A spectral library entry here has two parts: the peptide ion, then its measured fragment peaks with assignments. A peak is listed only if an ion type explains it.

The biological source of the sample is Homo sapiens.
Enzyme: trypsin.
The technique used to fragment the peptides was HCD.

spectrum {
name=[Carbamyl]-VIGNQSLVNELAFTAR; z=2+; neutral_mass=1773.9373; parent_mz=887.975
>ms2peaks
143.081/76 <b1>; 172.072/97 <int GN>; 175.119/61 <y1>; 213.159/90 <int LV>;
243.108/95 <int NQ>; 246.156/159 <y2>; 285.156/127 <int IGN>; 347.202/406 <y3>;
413.214/163 <int IGNQ>; 494.270/654 <y4>; 555.290/132 <b5>; 565.308/366 <y5>;
624.312/97 <b6-H2O>; 678.395/326 <y6>; 807.441/145 <y7>; 921.478/999 <y8>;
1020.542/961 <y9>; 1133.625/633 <y10>; 1220.665/907 <y11>; 1348.722/172 <y12>;
1519.803/306 <y14>
}
Estimated confidence: confident, 99%